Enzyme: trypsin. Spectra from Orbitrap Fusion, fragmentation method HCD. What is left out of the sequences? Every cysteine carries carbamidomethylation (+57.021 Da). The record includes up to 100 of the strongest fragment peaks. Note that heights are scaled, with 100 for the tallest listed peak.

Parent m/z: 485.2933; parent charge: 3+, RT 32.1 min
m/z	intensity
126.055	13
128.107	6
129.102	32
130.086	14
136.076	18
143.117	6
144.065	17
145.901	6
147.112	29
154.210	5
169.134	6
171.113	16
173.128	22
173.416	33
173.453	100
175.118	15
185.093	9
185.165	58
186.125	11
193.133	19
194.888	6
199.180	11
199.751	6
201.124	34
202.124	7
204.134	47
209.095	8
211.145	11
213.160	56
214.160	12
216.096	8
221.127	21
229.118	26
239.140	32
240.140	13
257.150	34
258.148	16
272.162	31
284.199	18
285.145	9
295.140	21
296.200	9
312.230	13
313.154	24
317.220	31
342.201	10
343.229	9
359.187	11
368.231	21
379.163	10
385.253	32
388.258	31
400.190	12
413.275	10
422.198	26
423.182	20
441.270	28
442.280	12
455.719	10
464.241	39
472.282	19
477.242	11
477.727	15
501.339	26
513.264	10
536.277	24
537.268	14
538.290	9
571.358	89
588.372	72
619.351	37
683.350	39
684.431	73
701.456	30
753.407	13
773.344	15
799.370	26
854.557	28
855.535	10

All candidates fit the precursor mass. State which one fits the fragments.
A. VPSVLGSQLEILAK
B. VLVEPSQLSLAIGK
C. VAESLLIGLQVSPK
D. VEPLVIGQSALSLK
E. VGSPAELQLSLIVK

VLVEPSQLSLAIGK, option B. b and y ions matched in the spectrum: 1 for A, 11 for B, 2 for C, 2 for D and 1 for E.

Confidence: very high, 99%
Peak labels: 129.102: y1-H2O; 130.086: y1-NH3; 147.112: y1; 185.165: a2; 186.125: y2-H2O; 204.134: y2; 213.160: b2; 272.162: int SLA; 295.140: int PSQ-H2O; 312.230: b3; 313.154: int PSQ; 317.220: y3; 342.201: int LVE; 388.258: y4; 413.275: a4; 441.270: b4; 501.339: y5; 513.264: int PSQLS; 588.372: y6; 684.431: y7-NH3; 701.456: y7; 753.407: b7